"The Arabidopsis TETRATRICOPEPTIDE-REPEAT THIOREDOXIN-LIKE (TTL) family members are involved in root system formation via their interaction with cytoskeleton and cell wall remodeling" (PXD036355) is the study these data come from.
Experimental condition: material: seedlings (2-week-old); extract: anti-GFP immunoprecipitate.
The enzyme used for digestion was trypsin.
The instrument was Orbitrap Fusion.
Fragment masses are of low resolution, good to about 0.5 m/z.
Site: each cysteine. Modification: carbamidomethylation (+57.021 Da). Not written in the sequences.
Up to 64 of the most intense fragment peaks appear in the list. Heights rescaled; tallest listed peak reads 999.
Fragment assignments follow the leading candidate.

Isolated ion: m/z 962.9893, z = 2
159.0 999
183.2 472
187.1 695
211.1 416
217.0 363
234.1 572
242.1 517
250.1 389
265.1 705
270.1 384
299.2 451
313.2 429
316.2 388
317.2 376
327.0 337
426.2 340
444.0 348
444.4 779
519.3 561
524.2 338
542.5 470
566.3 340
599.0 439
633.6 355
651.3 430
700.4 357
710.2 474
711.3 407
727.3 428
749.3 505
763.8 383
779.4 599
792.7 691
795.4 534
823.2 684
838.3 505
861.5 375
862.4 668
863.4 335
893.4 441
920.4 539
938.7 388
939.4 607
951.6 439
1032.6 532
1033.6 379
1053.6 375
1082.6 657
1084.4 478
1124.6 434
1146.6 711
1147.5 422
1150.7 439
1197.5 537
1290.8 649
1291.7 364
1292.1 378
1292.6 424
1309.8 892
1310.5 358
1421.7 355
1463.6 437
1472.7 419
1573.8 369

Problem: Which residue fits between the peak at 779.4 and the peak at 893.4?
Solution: Here the gap is 114.0, a match for asparagine (N) with its residue mass of 114.0.

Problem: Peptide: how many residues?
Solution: Residue count: 17.

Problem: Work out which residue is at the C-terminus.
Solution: Phenylalanine [F].

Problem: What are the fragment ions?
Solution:
242.1	b2
265.1	y2
313.2	b3
779.4	y6
862.4	b8
863.4	b8 iso1
893.4	y7
1032.6	b10
1033.6	b10 iso1
1146.6	b11
1147.5	b11 iso1
1309.8	y11 or b12
1472.7	b13
1573.8	b14

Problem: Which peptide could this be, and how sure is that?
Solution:
- LKASTDFVGLNYYTSVF, 99%

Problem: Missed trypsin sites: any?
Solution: 1, C-terminal to K2.